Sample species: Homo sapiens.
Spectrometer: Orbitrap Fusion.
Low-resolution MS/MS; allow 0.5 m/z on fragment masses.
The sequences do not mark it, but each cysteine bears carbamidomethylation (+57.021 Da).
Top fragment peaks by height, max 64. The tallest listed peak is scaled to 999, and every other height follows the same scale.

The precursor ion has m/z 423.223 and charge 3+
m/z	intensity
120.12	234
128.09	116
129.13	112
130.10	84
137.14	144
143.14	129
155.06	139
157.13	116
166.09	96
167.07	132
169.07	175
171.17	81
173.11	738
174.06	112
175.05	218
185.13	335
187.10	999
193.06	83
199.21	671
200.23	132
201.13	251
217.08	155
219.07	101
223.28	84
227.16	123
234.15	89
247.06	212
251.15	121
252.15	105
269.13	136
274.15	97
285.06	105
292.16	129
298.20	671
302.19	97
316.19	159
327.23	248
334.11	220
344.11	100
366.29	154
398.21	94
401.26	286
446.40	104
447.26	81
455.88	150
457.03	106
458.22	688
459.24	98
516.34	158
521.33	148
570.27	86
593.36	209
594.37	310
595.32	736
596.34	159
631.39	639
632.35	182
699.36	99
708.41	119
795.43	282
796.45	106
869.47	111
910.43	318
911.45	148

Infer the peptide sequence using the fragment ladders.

At charge 3+, a precursor m/z of 423.223 gives a neutral mass of 1266.647 Da.

y ladder (C-terminus first), start = water + proton (19.018):
y? 185.13: +166.11 = a gap, not read here
y? 327.23: +142.10 = a gap consistent with A + A
y? 458.22: +130.99 = M
y? 595.32: +137.10 = H
y? 708.41: +113.09 = L/I
y? 795.43: +87.02 = S
y? 910.43: +115.00 = D
Step from the final y ion to the whole peptide (MH+): 357.22 = a gap, not read here

Combined: [357.22 Da]DSLHM[142.10 Da][166.11 Da]. These steps give only the mass of each gap. I and L are not distinguished.

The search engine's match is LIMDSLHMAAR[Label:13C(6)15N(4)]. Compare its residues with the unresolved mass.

- LIM: calculated 357.209, observed 357.22
- AA: calculated 142.074, observed 142.10
- R[Label:13C(6)15N(4)]: calculated 166.109, observed 166.11
Peptide mass: 1266.645 Da (calculated).

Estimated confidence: 99%
Explained peaks: 595.32 is y5, 458.22 is y4, 199.21 is a2, 298.20 is y5 2+, 185.13 is y1, 910.43 is y8, 795.43 is y7, 327.23 is y3, 596.34 is y5 isotope, 455.88 is y8 2+, 911.45 is y8 isotope, 521.33 is y9 2+, 227.16 is b2, 708.41 is y6, 796.45 is y7 isotope, 459.24 is y4 isotope, 398.21 is y7 2+